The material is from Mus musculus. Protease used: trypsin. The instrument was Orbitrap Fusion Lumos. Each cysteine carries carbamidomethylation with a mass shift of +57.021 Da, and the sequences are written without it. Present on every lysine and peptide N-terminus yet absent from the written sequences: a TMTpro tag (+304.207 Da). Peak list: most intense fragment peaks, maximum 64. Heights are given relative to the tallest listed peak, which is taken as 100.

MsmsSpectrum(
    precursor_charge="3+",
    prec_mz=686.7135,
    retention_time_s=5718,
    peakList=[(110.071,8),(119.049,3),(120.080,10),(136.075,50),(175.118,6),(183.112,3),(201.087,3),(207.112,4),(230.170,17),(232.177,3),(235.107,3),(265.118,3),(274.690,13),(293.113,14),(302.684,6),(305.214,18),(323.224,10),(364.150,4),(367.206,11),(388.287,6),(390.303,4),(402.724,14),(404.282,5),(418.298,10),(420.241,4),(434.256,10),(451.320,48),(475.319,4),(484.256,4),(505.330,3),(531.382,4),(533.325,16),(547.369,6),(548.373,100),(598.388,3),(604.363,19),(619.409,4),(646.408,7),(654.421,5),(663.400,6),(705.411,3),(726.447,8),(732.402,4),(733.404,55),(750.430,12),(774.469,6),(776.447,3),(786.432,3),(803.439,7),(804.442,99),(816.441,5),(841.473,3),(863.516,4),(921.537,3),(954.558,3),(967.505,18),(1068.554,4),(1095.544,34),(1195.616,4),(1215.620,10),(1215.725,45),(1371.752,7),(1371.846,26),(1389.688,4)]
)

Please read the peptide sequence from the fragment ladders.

At charge 3+, a precursor m/z of 686.7135 gives a neutral mass of 2057.119 Da.

Here is the y series, read from the C-terminus and starting from water plus a proton (19.018):
y1 451.320: +432.302 = K(+304.21)
y2 548.373: +97.053 = P
y3 663.400: +115.027 = D
y4 750.430: +87.030 = S
y5 863.516: +113.086 = L/I
How far from the last y ion to MH+? 1194.61 = an unassigned stretch

b series, read from the N-terminus, beginning at a proton (1.007):
b1 434.256: +433.249 = E with the terminal +304.21
b2 533.325: +99.069 = V
b3 604.363: +71.038 = A
b4 733.404: +129.041 = E
b5 804.442: +71.038 = A
b6 967.505: +163.063 = Y
b8 1195.616: +228.111 = a gap, perhaps D + L/I, or E + V, or M + P

From these steps alone: EVAEAY[228.111]LSDPK. L = Leu or Ile.

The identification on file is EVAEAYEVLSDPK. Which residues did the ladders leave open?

EV weighs 228.111, for the gap of 228.111.
Total: 2057.118 Da calculated, 2057.119 Da from the precursor.

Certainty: near certain
Fragment ions:
| m/z | ion |
|---|---|
| 136.075 | imm(Y) |
| 201.087 | AE internal |
| 207.112 | AY-CO internal |
| 235.107 | AY internal |
| 265.118 | YE-CO internal |
| 274.690 | y2 2+ |
| 293.113 | YE internal |
| 305.214 | whole tag |
| 364.150 | EAY internal |
| 367.206 | y4-NH3 2+ |
| 434.256 | b1 |
| 451.320 | y1 |
| 505.330 | a2 |
| 533.325 | b2 |
| 548.373 | y2 |
| 604.363 | b3 |
| 663.400 | y3 |
| 705.411 | a4 |
| 733.404 | b4 |
| 750.430 | y4 |
| 776.447 | a5 |
| 786.432 | b5-H2O |
| 804.442 | b5 |
| 863.516 | y5 |
| 967.505 | b6 |
| 1195.616 | b8 |
Probably mixed in: LLDGAFK (2+, m/z 686.43): b2 531.382, y2 598.388, b3 646.408, y4 726.447, b5 774.469, y5 841.473, b6 921.537, y6 954.558